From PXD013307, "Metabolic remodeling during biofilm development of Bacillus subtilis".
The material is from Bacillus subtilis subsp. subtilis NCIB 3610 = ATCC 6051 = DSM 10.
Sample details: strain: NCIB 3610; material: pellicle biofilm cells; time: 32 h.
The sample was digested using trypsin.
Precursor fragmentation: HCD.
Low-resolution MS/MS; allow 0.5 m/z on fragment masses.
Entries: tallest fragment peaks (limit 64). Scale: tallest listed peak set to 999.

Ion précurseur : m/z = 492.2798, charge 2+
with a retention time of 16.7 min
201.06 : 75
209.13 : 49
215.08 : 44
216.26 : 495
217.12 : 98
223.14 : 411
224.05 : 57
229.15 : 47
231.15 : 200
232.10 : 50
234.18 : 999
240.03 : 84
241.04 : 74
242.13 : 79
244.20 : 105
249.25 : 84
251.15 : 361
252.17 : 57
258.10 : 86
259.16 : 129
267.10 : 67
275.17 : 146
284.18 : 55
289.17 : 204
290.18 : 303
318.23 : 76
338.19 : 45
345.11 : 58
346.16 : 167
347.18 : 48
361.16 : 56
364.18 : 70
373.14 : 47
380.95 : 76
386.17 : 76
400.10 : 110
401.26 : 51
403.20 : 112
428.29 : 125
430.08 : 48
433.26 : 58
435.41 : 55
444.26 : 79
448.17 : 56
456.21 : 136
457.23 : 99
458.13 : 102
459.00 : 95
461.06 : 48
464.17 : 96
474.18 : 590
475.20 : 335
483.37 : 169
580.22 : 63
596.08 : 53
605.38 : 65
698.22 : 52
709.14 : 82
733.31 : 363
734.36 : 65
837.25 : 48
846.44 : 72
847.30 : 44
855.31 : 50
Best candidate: HISIEEKK - high, 99%
Share of listed intensity explained: 24%; Cleavages seen: 5 of 7; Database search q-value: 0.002; Source protein: Uncharacterized protein (zpaJ, S5DPU9); Position in protein: 265-272; Measured neutral mass: 982.545 Da; Order not fixed by the main ion series: I4-E5
Peaks accounted for:
223.14: a2
251.15: b2
258.10: y2-NH3 or y4-H2O++
275.17: y2
338.19: b3
386.17: y3-H2O
433.26: b4-H2O
483.37: parent-H2O++
580.22: b5
709.14: b6
733.31: y6
734.36: y6 isotope
846.44: y7
847.30: y7 isotope